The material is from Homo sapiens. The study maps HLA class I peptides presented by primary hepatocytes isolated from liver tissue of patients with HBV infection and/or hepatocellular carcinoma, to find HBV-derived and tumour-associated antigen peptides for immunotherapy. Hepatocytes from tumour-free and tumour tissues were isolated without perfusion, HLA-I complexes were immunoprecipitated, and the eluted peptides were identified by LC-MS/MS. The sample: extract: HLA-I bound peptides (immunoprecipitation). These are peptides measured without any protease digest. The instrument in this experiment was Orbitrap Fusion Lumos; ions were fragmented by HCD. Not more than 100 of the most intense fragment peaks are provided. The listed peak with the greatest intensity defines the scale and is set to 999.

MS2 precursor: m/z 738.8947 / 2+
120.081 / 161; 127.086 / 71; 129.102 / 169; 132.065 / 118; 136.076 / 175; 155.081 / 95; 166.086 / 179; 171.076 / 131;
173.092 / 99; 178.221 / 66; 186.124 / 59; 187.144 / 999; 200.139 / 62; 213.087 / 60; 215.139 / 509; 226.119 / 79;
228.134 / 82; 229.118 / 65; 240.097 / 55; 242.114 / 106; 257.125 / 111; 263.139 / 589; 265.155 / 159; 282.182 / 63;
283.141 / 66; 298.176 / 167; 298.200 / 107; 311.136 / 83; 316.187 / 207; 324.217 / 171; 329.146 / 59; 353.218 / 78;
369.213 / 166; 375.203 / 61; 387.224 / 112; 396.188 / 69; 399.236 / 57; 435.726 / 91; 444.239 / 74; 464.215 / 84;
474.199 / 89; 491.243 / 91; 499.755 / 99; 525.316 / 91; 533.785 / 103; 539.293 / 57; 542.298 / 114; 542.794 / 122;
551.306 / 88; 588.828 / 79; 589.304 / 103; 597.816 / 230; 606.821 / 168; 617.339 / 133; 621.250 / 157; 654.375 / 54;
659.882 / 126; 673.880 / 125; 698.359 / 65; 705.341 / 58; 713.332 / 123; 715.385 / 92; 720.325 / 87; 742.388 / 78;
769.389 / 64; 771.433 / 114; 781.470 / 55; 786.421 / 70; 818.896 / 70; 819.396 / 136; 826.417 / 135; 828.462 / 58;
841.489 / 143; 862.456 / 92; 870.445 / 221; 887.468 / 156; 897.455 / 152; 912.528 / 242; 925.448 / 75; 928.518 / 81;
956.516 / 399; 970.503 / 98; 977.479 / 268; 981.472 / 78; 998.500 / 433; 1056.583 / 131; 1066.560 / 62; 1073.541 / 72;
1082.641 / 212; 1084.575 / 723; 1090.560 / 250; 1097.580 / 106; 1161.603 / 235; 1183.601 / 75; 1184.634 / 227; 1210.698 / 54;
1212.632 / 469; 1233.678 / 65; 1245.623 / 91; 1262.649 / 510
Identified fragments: 166.086 -> y1+ +F | 265.155 -> y2+ +V | 862.456 -> y7+ | 977.479 -> y8+ +D | 1090.560 -> y9+ +L | 1161.603 -> y10+ +A | 1262.649 -> y11+ +T | 215.139 -> b2+ +TL | 316.187 -> b3+ +T | 387.224 -> b4+ +A | 771.433 -> b7+ +LDR | 828.462 -> b8+ +G | 956.516 -> b9+ +Q | 1084.575 -> b10+ +Q | 542.794 -> b10++ | 1212.632 -> b11+ +Q | 606.821 -> b11++ | 375.203 -> y3-H2O+ | 1073.541 -> y9-NH3+ | 1245.623 -> y11-NH3+ | 298.176 -> b3-H2O+ | 369.213 -> b4-H2O+ | 1066.560 -> b10-H2O+ | 533.785 -> b10-H2O++ | 597.816 -> b11-H2O++ | 187.144 -> a2+ | 928.518 -> a9+ | 1056.583 -> a10+ | 1184.634 -> a11+ | 155.081 -> TA-H2O internal | 173.092 -> TA internal | 200.139 -> QV-CO internal | 228.134 -> QV internal | 229.118 -> LD internal | 257.125 -> QQ internal | 120.081 -> imm(F)
Sequence: TLTALDRGQQQVF
Posterior probability: 0.99
Formula: C64H105N19O21
Share of listed intensity explained: 51%
Bonds covered: 11 of 12
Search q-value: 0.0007
From protein: Trifunctional enzyme subunit alpha, mitochondrial (HADHA, P40939)
Position in protein: 393-405
Protein's organism: Homo sapiens
Order not fixed by the main ion series: T1-L2